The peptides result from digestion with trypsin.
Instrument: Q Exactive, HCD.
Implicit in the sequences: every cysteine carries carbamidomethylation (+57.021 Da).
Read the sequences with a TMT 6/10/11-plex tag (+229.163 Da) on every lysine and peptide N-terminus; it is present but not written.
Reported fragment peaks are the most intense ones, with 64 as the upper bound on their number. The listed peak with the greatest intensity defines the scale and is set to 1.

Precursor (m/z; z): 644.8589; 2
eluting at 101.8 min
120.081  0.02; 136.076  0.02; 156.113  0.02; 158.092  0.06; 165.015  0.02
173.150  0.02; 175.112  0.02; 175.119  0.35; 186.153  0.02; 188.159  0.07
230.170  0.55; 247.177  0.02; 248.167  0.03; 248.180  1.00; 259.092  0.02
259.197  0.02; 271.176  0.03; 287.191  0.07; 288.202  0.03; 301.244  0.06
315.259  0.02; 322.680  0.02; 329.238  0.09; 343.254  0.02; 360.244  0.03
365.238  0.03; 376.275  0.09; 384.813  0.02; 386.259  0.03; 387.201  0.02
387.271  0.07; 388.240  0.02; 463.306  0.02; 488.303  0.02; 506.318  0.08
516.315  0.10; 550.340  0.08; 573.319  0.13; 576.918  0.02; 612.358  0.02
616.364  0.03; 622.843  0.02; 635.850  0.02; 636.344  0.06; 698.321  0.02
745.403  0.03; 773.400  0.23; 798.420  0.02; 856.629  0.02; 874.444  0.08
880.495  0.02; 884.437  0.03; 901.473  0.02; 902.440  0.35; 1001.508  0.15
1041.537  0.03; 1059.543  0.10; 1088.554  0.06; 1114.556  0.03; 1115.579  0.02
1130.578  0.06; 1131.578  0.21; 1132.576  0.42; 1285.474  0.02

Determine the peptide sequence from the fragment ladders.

From precursor m/z 644.8589 and charge 2+, the neutral mass comes to 1287.703 Da.

Here is the y series, read from the C-terminus and starting from water plus a proton (19.018):
y1 175.119: +156.101 = R
y2 288.202: +113.083 = L/I
y3 387.271: +99.069 = V
y4 516.315: +129.044 = E
y? 901.473: +385.158 = a gap of unknown composition
Subtract the last y ion from the whole peptide (MH+): 387.24 = a gap that may be A + S, or G + T, after taking off the terminal +229.16 (this step gives no order)

Start at 1.007 (a proton) and follow the b series from the N-terminus:
b1 287.191: +286.184 = G with the terminal +229.16
b2 388.240: +101.049 = T
b4 573.319: +185.079 = a gap that may be A + N, or G + Q (this step gives no order)
b6 773.400: +200.081 = a gap that may be A + E (this step gives no order)
b7 902.440: +129.040 = E
b8 1001.508: +99.068 = V
Going from the last b ion to the whole peptide (MH+ minus water): 269.19 = a gap that may be L/I + R (this step gives no order)

Putting the steps together: GT(185.079 Da)(200.081 Da)EVLR. This is not a full sequence. L = Leu or Ile.

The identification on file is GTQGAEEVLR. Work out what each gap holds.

- QG: calculated 185.080, observed 185.079
- AE: calculated 200.080, observed 200.081
Peptide mass: 1287.699 Da (calculated).

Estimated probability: 0.99
Fragment matches: y1-NH3+ = 158.092; y1+ = 175.119; tag ion = 230.170; a1+ = 259.197; y2-NH3+ = 271.176; b1+ = 287.191; y2+ = 288.202; a2+ = 360.244; y3+ = 387.271; b2+ = 388.240; a3+ = 488.303; y4+ = 516.315; b4+ = 573.319; precursor-H2O++ = 635.850; precursor-NH3++ = 636.344; a6+ = 745.403; b6+ = 773.400; a7+ = 874.444; b7-H2O+ = 884.437; y8+ = 901.473; b7+ = 902.440; b8+ = 1001.508